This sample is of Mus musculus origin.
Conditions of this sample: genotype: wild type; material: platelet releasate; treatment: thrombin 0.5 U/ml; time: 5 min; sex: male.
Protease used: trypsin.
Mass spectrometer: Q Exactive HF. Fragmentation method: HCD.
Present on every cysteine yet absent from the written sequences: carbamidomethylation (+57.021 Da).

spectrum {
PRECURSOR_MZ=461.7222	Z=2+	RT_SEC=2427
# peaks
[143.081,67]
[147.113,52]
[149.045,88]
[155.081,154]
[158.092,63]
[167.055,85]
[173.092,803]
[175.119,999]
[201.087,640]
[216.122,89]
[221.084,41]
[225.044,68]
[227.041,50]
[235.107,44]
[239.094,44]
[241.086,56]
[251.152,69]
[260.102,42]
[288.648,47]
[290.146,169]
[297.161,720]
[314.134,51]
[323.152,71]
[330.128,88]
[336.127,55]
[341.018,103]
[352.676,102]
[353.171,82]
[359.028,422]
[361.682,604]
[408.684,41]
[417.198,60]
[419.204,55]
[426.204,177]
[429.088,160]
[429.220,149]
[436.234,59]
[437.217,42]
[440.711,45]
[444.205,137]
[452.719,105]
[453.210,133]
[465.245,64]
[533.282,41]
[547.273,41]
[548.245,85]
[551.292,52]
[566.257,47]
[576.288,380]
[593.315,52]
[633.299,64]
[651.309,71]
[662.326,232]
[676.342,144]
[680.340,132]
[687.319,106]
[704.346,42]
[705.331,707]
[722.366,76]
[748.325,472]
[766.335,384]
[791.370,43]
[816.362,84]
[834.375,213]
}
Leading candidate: AEEFRDR
Est. probability: 95%
Share of listed intensity explained: 66%
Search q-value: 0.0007
From protein: Apolipoprotein A-I (Apoa1, Q00623)
Location: 168-174
Observed mass: 921.430 Da
Peak annotations:
y1 175.12
a2 173.09
y4^2 297.16
y5-NH3 705.33
b2 201.09
y5^2 361.68
b6 748.33
y4-NH3 576.29
y6-NH3 834.38
y6^2 426.20
y2 290.15
y3-NH3 429.22
precursor-NH3^2 453.21
precursor-H2O^2 452.72
y5-H2O^2 352.68
b3 330.13
int EFRD 548.25
y5-NH3^2 353.17
b5 633.30
y1-NH3 158.09
y6-H2O^2 417.20
int FRD 419.20
y4 593.32
y4-NH3^2 288.65
y5-H2O 704.35